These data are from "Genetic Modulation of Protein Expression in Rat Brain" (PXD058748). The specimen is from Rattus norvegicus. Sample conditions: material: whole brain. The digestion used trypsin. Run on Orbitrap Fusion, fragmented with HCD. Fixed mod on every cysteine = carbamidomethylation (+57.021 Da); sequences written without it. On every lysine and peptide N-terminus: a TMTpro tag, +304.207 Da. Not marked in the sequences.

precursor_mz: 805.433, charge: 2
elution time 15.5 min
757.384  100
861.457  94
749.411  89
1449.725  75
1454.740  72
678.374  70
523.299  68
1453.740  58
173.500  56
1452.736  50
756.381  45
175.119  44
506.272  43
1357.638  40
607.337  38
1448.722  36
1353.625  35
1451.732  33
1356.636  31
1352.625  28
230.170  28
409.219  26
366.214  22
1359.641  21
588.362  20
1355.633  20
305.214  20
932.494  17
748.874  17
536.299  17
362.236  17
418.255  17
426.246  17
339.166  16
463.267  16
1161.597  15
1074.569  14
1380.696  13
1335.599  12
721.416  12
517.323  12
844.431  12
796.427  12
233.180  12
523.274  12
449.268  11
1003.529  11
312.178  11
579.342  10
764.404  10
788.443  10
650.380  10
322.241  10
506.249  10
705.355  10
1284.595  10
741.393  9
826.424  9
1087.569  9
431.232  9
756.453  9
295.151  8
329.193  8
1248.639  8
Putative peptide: GSSAAAPPGSPPPGR
Assignment confidence: 99%
PTMs: only the fixed ones
Backbone bonds with an ion: 11 of 14
Source protein: Serine/threonine-protein kinase 32C (Stk32c, D4A3D9)
Residues: 9-23
Taxon: Rattus norvegicus
Measured neutral mass: 1608.851 Da
Residues the ladder does not order: P8-S10, P13-G14
Ions assigned: y1 = 175.119 | cleaved tag = 305.214 | y3 = 329.193 | internal-PPGS = 339.166 | b1 = 362.236 | y4-NH3 = 409.219 | y4 = 426.246 | y9 2+ = 431.232 | b2 = 449.268 | y5-NH3 = 506.272 | y5 = 523.299 | b3 = 536.299 | a4 = 579.342 | b4 = 607.337 | a5 = 650.380 | b5 = 678.374 | a6 = 721.416 | b6 = 749.411 | y8 = 764.404 | precursor-H2O 2+ = 796.427 | y9-NH3 = 844.431 | y9 = 861.457 | y10 = 932.494 | y11 = 1003.529 | y12 = 1074.569 | b10 = 1087.569 | y13 = 1161.597 | y14 = 1248.639